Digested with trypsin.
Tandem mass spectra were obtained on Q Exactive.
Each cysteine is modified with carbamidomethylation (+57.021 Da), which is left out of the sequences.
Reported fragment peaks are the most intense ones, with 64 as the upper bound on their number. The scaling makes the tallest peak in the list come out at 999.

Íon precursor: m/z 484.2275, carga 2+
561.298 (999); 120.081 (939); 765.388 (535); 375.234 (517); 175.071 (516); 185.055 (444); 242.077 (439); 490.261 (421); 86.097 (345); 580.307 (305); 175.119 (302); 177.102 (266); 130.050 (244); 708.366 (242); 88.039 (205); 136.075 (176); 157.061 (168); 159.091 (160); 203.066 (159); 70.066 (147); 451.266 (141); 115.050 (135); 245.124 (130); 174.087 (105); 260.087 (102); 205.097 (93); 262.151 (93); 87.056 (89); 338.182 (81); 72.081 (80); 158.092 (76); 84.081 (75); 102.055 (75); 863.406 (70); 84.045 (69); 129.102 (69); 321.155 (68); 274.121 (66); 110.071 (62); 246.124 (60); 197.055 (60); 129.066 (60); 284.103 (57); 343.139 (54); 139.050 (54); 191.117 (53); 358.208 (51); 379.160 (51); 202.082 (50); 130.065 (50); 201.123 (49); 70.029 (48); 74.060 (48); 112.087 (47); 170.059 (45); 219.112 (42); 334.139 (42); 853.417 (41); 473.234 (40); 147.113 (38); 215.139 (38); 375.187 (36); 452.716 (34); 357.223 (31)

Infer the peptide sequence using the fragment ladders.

For precursor m/z 484.2275 and charge 2+: neutral mass 966.440 Da.

With water plus a proton (19.018) as the starting point, the y ladder from the C-terminus reads:
y1 175.119: +156.101 = R
y2 262.151: +87.032 = S
y3 375.234: +113.083 = L/I
y4 490.261: +115.027 = D
y5 561.298: +71.037 = A
y6 708.366: +147.068 = F
y7 765.388: +57.022 = G
What is left from the last y ion to MH+: 202.06 = possibly A + M, or D + S

Beginning at a proton (1.007), read the b ions from the N-terminus:
b2 203.066: +202.059 = possibly A + M, or D + S
b3 260.087: +57.021 = G

Sequence with mass gaps: [202.059]GFADLSR. Leu and Ile weigh the same, so both are written L.

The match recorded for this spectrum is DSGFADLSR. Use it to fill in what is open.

- DS: calculated 202.059, observed 202.059
Calculated mass 966.441 Da; observed 966.440 Da.

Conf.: 99%
Peaks accounted for: y5 (561.298); F immonium (120.081); y7 (765.388); y3 (375.234); a2 (175.071); b2-H2O (185.055); b3-H2O (242.077); y4 (490.261); L/I immonium (86.097); y1 (175.119); GF-CO internal (177.102); y6 (708.366); a1 (88.039); b2 (203.066); y2-NH3 (245.124); b3 (260.087); GF internal (205.097); y2 (262.151); y1-NH3 (158.092); FA-CO internal (191.117); y3-NH3 (358.208); LS internal (201.123); R-NH3 immonium (112.087); FA internal (219.112); FAD internal (334.139); y4-NH3 (473.234); y3-H2O (357.223)